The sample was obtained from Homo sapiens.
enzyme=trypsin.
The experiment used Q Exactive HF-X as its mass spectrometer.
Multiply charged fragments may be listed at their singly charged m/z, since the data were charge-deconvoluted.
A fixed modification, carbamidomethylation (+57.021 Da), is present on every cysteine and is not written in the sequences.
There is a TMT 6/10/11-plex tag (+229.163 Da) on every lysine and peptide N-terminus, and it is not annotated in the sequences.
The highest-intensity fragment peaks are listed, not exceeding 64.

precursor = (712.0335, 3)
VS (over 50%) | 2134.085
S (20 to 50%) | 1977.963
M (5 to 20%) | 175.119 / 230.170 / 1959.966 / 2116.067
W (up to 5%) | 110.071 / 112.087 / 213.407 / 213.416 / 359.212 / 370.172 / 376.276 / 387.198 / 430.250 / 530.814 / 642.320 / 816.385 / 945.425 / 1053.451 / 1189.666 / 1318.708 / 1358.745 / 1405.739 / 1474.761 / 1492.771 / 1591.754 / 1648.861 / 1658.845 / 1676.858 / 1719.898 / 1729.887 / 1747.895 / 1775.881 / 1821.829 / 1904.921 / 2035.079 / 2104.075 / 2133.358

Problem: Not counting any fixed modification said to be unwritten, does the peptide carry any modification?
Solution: Negative.

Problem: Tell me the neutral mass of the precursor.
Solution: First m/z − 1.00728, then × 3: 2133.079 Da.

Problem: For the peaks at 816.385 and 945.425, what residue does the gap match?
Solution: The residue mass of glutamate (E) is 129.043, which matches the gap of 129.040.

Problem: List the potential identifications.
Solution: EALCKEESSPSAPDR (0.99)

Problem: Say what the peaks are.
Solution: 112.087 imm. R-NH3, 175.119 y1, 230.170 tag ion, 359.212 b1, 370.172 y3-NH3, 387.198 y3, 430.250 b2, 530.814 b5++, 642.320 y6, 816.385 y8, 945.425 y9, 1189.666 b6, 1318.708 b7, 1405.739 b8, 1474.761 b9-H2O, 1492.771 b9, 1591.754 y12, 1648.861 a11, 1658.845 b11-H2O, 1676.858 b11, 1719.898 a12, 1729.887 b12-H2O, 1747.895 b12, 1775.881 y14, 1959.966 b14, 2134.085 parent

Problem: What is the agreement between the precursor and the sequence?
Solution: Error in ppm: +0.4 (calculated m/z 712.0332).